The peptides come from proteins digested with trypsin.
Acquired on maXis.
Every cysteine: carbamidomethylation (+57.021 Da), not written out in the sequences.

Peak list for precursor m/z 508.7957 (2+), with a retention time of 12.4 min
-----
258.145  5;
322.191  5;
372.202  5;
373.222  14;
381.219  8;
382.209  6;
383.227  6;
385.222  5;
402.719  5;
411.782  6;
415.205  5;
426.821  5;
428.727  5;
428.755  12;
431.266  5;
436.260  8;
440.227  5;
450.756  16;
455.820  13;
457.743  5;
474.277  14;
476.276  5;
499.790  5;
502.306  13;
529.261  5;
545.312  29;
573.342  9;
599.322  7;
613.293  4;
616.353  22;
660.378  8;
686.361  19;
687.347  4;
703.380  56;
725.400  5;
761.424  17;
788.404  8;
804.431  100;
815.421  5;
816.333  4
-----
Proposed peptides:
1) VLTSAAK(+43.01)QR | probable
Mods: carbamylation on K7 | Precursor error: -0.6 ppm | Explained intensity: 54% | Bond coverage: 5 of 8 | Order not shown by the fragments: V1-L2, K7-R9
Fragment matches: 383.227 (b_4-18), 402.719 (y_7^2+), 474.277 (y_3), 499.790 (precursor-18^2+), 545.312 (y_4), 599.322 (y_5-17), 616.353 (y_5), 686.361 (y_6-17), 703.380 (y_6), 804.431 (y_7)